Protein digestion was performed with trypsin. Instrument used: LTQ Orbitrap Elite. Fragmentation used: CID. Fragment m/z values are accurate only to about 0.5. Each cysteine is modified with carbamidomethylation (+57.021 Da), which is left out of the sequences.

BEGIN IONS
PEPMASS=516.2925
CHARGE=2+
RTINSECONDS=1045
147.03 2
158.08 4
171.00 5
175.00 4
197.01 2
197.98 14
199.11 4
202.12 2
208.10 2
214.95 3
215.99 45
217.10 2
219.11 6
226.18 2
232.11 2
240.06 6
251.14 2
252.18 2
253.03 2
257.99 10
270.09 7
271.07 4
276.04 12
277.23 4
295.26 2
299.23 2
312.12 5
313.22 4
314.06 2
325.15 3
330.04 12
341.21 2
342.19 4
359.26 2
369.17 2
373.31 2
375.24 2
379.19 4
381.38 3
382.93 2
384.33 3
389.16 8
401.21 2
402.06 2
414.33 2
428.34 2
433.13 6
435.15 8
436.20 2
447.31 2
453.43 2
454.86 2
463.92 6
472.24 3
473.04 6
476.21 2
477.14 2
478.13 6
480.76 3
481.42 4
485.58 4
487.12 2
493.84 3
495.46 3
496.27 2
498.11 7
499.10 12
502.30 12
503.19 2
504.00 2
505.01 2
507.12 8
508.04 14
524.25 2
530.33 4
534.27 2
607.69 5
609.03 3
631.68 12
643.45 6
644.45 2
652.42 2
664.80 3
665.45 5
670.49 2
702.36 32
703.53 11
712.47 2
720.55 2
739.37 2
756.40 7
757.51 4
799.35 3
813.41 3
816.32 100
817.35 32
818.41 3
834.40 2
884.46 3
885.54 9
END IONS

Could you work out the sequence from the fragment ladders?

The precursor at m/z 516.2925, charge 2+, has a neutral mass of 1030.570 Da.

y series, read from the C-terminus, beginning at water plus a proton (19.018):
y2 276.04: +257.02 = a gap, perhaps A + W, or C(+57.02) + P, or E + K/Q, or R + T
y3 389.16: +113.12 = L/I
y4 502.30: +113.14 = L/I
y6 702.36: +200.06 = a gap, perhaps A + E, or L/I + S, or T + V
y7 816.32: +113.96 = N
Subtracting the last y ion from MH+: 215.26 = a gap, perhaps K/Q + S, or N + T

b series, reading in from the N-terminus, initial value a proton (1.007):
b2 215.99: +214.98 = a gap, perhaps K/Q + S, or N + T
b3 330.04: +114.05 = N
b4 401.21: +71.17 = A
b5 530.33: +129.12 = E
b6 643.45: +113.12 = L/I
b7 756.40: +112.95 = L/I
b8 885.54: +129.14 = E
Whole peptide (MH+, less water) minus the last b ion: 128.03 = K/Q

These singly charged ions give only part of the sequence: [214.98 Da]NAELLE(K/Q). L stands for leucine or isoleucine, which have the same mass.

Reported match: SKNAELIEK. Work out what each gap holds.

SK accounts for the 214.98 gap (calc. 215.127).
The whole peptide comes to 1030.566 Da, against 1030.570 measured.

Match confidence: secure, 99%
Peak annotations:
276.04	y2 +EK
389.16	y3 +I
502.30	y4 +L
702.36	y6 +AE
816.32	y7 +N
215.99	b2 +SK
330.04	b3 +N
401.21	b4 +A
530.33	b5 +E
643.45	b6 +L
756.40	b7 +I
885.54	b8 +E
257.99	y2-18
799.35	y7-17
197.98	b2-18
312.12	b3-18
507.12	parent-18(2+)
503.19	y4+i
644.45	b6+i
703.53	y6+i
817.35	y7+i